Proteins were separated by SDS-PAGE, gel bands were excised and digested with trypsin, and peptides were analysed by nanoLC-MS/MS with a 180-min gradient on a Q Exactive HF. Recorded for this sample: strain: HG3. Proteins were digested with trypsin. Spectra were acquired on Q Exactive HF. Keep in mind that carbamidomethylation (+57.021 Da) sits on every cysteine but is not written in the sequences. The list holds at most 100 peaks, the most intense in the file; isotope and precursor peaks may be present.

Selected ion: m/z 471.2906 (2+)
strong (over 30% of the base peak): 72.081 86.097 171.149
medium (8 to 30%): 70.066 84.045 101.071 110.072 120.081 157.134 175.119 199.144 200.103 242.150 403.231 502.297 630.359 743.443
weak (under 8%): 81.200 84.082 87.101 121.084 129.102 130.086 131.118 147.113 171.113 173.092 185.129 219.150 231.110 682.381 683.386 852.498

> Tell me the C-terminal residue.
R (arginine).

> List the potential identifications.
1. VVLQVLDR - firm, 98%

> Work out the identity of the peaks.
mz,ion
72.08,Imm-V
84.05,Imm-Q-NH3
86.10,Imm-L/I
87.10,Imm-L/I isotope
101.07,Imm-Q
171.15,a2
175.12,y1
199.14,b2
242.15,LQ internal
403.23,y3
502.30,y4
630.36,y5
743.44,y6

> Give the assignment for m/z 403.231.
Ion y3 is the peak at m/z 403.231: the last 3 residues (LDR), charge 1+.

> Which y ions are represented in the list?
y1, y3, y4, y5 and y6.

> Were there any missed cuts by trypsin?
No missed cleavages.

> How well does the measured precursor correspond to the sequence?
Against the calculated m/z of 471.2926, the error is -4.2 ppm.